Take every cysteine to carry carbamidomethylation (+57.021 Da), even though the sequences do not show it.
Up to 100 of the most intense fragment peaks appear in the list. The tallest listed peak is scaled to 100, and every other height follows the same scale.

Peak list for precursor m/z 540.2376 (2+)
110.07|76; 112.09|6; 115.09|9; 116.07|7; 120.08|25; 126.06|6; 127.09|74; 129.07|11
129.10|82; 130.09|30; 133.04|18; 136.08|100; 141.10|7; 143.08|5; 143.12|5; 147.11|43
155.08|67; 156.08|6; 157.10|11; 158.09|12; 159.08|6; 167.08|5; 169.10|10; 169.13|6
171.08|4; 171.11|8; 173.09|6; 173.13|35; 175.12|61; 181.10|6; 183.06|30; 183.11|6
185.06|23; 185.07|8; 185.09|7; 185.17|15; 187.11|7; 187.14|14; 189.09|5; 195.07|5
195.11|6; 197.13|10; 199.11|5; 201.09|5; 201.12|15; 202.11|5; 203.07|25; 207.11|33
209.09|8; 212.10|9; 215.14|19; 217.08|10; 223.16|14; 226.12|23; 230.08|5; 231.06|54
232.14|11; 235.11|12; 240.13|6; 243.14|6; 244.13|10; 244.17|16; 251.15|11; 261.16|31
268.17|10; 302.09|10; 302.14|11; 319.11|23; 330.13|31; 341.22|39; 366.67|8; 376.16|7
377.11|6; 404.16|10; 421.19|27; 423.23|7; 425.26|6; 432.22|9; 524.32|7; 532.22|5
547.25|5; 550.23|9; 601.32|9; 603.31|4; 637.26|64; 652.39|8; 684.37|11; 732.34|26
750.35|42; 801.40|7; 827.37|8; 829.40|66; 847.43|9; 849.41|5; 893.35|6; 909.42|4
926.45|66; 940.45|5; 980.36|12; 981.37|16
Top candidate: DDVISECNK (confidence 0.99)
Mods: only the fixed ones | Molecular formula: C42H70N12O19S | Error: +0.5 ppm | Backbone bonds with an ion: 7 of 8 | Observed mass: 1078.461 Da
Interpreted peaks:
y1-H2O: 129.10
y1-NH3: 130.09
C(cam) immonium: 133.04
y1: 147.11
a2: 203.07
b2: 231.06
y2-NH3: 244.13
y2: 261.16
a3: 302.14
b3: 330.13
y6-H2O^2+: 366.67
SEC internal: 377.11
y3-NH3: 404.16
y3: 421.19
y4-H2O: 532.22
y4: 550.23
y5: 637.26
y6-H2O: 732.34
y6: 750.35
y7: 849.41

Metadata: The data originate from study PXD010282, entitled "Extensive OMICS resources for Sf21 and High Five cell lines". Species in the dataset: Spodoptera frugiperda and Trichoplusia ni. Recorded for this sample: strain: Sf21; material: cells; extract: tryptic peptides, high pH reversed-phase prefractionated; method: MaxQuant Andromeda peak list, HCD FTMS. The proteins were cleaved with trypsin. Note that fragments of known charge are reported as if singly charged.